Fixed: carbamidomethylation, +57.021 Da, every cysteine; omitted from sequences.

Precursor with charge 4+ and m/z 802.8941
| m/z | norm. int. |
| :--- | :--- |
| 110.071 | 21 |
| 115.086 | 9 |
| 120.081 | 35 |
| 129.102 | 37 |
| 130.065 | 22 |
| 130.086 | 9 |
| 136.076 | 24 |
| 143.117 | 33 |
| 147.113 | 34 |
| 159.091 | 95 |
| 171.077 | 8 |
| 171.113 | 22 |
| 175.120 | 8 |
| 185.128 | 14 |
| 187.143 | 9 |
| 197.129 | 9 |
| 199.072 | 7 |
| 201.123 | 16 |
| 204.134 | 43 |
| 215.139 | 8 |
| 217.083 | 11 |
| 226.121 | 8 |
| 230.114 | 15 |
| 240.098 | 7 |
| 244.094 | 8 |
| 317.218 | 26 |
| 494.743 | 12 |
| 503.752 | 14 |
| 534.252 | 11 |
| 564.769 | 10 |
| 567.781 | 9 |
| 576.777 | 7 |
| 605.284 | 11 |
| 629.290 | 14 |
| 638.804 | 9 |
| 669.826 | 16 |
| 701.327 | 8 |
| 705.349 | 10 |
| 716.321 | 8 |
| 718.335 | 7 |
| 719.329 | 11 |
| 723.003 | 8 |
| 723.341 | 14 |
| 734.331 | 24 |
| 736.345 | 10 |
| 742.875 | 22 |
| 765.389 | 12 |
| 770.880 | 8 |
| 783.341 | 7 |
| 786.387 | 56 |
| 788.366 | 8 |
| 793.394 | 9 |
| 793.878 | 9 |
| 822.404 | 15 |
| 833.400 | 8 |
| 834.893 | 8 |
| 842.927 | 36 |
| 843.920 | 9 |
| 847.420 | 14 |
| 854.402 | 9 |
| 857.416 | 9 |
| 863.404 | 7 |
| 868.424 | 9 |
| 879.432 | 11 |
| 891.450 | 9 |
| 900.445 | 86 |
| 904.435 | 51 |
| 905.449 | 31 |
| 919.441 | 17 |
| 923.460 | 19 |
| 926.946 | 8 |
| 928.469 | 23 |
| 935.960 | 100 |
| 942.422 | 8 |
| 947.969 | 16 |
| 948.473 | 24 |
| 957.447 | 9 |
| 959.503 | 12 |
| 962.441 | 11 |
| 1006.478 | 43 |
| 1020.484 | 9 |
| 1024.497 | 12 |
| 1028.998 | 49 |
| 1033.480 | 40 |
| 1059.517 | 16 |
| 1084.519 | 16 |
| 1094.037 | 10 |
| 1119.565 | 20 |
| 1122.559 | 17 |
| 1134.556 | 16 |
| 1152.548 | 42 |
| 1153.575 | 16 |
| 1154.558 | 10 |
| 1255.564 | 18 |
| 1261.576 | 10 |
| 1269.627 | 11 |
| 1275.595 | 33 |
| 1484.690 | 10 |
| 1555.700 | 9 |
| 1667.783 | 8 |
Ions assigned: imm H 110.071; imm F 120.081; y1-18 129.102; y1-17 130.086; imm Y 136.076; a2 143.117; y1 147.113; imm W 159.091; b2 171.113; int(TL-28) 187.143; int(TL-18) 197.129; int(VT) 201.123; y2 204.134; int(TL) 215.139; int(TQ) 230.114; int(DQ) 244.094; y3 317.218; b10-18^2 503.752; b11-18^2 567.781; b11^2 576.777; b12^2 669.826; b13^2 705.349; y12^2 742.875; b7 765.389; y13^2 786.387; b8 822.404; y14^2 842.927; b16-17^2 854.402; y15-18^2 891.450; y15^2 900.445; b9-18 905.449; b9 923.460; y16-18^2 926.946; y16^2 935.960; y8 959.503; b10-18 1006.478; y17-17^2 1020.484; b10 1024.497; y17^2 1028.998; y18-17^2 1084.519; y9 1122.559; b11-18 1134.556; b11 1152.548; y10 1269.627
Proposed peptide: AVTLHDQGTTQWADLSSQFYLREEDIGK
Confidence in the match: near certain, 99%
Monoisotopic mass: 3207.5473 Da | Precursor mass error: +0.0 ppm | Share of listed intensity explained: 61% | Backbone bonds with an ion: 17 of 27 | Protein match: Ubiquitin-like modifier-activating enzyme 1 (Uba1, Q02053) | Residues: 98-125 | Species: Mus musculus | Neutral mass: 3207.547 Da | Order taken from the database: A1-V2, T3-Q7, S17-Q18, L21-D25

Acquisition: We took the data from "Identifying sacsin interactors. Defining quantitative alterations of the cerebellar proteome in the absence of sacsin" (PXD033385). The study covers Homo sapiens and Mus musculus. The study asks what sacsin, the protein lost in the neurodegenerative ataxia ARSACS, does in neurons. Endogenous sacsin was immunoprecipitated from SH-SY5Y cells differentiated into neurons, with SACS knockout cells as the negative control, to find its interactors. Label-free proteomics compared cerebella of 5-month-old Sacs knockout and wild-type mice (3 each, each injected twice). Experimental condition: strain: C57BL/6; material: cerebellum; genotype: wild type; extract: whole tissue lysate (8 M urea); method: Orbitrap Exploris 480. Proteins were cut into peptides with trypsin. The method of fragmentation was HCD.